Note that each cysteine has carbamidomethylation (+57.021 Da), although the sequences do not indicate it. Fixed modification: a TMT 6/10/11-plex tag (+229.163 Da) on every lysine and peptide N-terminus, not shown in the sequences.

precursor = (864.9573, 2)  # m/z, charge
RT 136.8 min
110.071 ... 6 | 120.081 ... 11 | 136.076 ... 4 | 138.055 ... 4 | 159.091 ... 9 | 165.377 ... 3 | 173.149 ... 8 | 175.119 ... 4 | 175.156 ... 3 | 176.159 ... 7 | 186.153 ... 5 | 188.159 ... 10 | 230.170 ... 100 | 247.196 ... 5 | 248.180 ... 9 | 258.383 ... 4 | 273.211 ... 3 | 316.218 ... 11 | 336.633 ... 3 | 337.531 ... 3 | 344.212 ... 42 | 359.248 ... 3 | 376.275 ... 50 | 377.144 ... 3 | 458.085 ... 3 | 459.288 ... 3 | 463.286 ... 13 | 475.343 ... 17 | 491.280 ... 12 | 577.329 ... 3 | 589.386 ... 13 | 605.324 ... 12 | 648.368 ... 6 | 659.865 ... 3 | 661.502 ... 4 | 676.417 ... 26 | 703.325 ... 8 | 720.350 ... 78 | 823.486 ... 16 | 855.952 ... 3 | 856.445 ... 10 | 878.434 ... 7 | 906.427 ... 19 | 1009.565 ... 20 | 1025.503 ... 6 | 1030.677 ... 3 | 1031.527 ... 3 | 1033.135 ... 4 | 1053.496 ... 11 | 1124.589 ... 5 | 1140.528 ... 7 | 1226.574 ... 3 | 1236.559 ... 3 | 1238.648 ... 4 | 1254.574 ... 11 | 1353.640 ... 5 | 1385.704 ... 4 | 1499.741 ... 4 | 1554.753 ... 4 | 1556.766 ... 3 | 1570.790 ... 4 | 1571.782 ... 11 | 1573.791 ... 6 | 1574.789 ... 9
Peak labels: 120.081 [imm. F], 159.091 [imm. W], 230.170 [intact tag], 316.218 [a1], 344.212 [b1], 359.248 [y1-NH3], 376.275 [y1], 377.144 [int FND], 463.286 [a2], 475.343 [y2], 491.280 [b2], 577.329 [a3], 589.386 [y3], 605.324 [b3], 676.417 [y4], 703.325 [b4-NH3], 720.350 [b4], 823.486 [y5], 855.952 [precursor-H2O²⁺], 856.445 [precursor-NH3²⁺], 878.434 [a5], 906.427 [b5], 1009.565 [y6], 1025.503 [a6], 1053.496 [b6], 1124.589 [y7], 1140.528 [b7], 1226.574 [a8], 1236.559 [b8-H2O], 1254.574 [b8], 1353.640 [b9], 1385.704 [y9]
Sequence: NFNDWFSNVK
Match confidence: high
Molecular formula: C75[13C]8H119N17[15N]2O21 | Precursor mass error: -2.1 ppm | Explained intensity: 78% | Bond coverage: 9 of 9 | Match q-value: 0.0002 | Species: Mus musculus

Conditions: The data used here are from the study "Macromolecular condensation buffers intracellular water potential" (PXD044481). Species of origin: Mus musculus. Sample details: material: primary lung fibroblasts; tmt channels: control, hypoosmotic, hyperosmotic, low temperature, high temperature (duplicates) mixed in one run. Digestion of the proteins employed trypsin. Fragmentation by HCD; spectra measured on Q Exactive.